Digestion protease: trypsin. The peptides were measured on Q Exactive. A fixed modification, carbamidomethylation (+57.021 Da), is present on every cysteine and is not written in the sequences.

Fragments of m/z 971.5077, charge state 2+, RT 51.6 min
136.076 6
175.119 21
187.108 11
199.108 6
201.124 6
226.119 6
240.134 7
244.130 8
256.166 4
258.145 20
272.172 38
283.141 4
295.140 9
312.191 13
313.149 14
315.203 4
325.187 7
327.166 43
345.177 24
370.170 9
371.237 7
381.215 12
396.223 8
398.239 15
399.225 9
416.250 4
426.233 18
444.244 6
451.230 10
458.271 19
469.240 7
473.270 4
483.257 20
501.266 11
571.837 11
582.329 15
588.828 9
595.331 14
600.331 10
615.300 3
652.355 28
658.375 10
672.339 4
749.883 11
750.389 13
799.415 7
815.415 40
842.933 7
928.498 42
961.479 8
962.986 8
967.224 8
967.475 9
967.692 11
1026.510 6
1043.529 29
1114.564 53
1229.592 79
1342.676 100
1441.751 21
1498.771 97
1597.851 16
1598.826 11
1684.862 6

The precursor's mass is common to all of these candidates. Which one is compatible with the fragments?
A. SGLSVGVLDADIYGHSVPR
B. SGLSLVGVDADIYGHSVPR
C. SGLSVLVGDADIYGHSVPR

(A)
How many b and y ions does each candidate match? 25 for A, 18 for B and 21 for C.

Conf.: 0.99
Assignments: y1 at 175.119 | y2 at 272.172 | y3 at 371.237 | y4 at 458.271 | y5 at 595.331 | y6 at 652.355 | y7 at 815.415 | y8 at 928.498 | y9 at 1043.529 | y10 at 1114.564 | y11 at 1229.592 | y11²⁺ at 615.300 | y12 at 1342.676 | y13 at 1441.751 | y14 at 1498.771 | y14²⁺ at 749.883 | y15 at 1597.851 | y15²⁺ at 799.415 | y16 at 1684.862 | y16²⁺ at 842.933 | b3 at 258.145 | b4 at 345.177 | b5 at 444.244 | b6 at 501.266 | b7 at 600.331 | y9-NH3 at 1026.510 | b3-H2O at 240.134 | b4-H2O at 327.166 | b5-H2O at 426.233 | b6-H2O at 483.257 | b7-H2O at 582.329 | a5 at 416.250 | a6 at 473.270 | precursor-NH3²⁺ at 962.986 | int(SV) at 187.108 | int(LS) at 201.124 | int(SVG-H2O) at 226.119 | int(SVG) at 244.130 | int(VGV) at 256.166 | int(VLDA) at 399.225 | immonium Y at 136.076 | y14²⁺ iso1 at 750.389